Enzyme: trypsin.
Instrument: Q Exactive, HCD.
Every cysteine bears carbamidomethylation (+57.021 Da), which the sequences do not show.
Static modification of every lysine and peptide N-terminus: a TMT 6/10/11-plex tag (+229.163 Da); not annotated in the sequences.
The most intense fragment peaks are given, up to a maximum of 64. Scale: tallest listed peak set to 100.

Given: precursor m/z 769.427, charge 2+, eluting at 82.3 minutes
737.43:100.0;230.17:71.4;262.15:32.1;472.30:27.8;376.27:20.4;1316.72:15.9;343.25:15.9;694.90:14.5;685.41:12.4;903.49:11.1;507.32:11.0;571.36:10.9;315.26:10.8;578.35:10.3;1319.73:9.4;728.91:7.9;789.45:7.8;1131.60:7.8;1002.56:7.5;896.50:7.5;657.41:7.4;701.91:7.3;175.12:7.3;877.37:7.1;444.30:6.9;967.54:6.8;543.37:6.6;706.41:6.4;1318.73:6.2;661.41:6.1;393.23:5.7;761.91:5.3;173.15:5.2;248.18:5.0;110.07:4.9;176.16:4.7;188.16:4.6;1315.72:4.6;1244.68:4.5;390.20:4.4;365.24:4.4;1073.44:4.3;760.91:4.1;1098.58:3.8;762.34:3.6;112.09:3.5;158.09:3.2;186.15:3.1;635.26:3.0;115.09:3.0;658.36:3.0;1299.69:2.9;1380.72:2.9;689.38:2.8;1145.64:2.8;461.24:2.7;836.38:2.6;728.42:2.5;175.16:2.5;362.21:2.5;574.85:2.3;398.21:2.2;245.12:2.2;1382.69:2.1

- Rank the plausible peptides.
  1) LEVNM[Oxidation]QAMK (confidence 99%)

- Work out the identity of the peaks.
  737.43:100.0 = precursor-64^2+;230.17:71.4 = tag ion;262.15:32.1 = ?;472.30:27.8 = b2;376.27:20.4 = y1;1316.72:15.9 = ?;343.25:15.9 = b1;694.90:14.5 = ?;685.41:12.4 = b4;903.49:11.1 = y6-64;507.32:11.0 = y2;571.36:10.9 = b3;315.26:10.8 = a1;578.35:10.3 = y3;1319.73:9.4 = ?;728.91:7.9 = ?;789.45:7.8 = y5-64;1131.60:7.8 = y8-64;1002.56:7.5 = y7-64;896.50:7.5 = b6-64;657.41:7.4 = a4;701.91:7.3 = ?;175.12:7.3 = ?;877.37:7.1 = ?;444.30:6.9 = a2;967.54:6.8 = b7-64;543.37:6.6 = a3;706.41:6.4 = y4;1318.73:6.2 = ?;661.41:6.1 = ?;393.23:5.7 = ?;761.91:5.3 = ?;173.15:5.2 = ?;248.18:5.0 = ?;110.07:4.9 = ?;176.16:4.7 = ?;188.16:4.6 = ?;1315.72:4.6 = ?;1244.68:4.5 = ?;390.20:4.4 = ?;365.24:4.4 = ?;1073.44:4.3 = ?;760.91:4.1 = precursor-17^2+;1098.58:3.8 = b8-64;762.34:3.6 = ?;112.09:3.5 = ?;158.09:3.2 = ?;186.15:3.1 = ?;635.26:3.0 = ?;115.09:3.0 = ?;658.36:3.0 = ?;1299.69:2.9 = ?;1380.72:2.9 = ?;689.38:2.8 = y4-17;1145.64:2.8 = ?;461.24:2.7 = ?;836.38:2.6 = ?;728.42:2.5 = ?;175.16:2.5 = ?;362.21:2.5 = ?;574.85:2.3 = ?;398.21:2.2 = ?;245.12:2.2 = ?;1382.69:2.1 = ?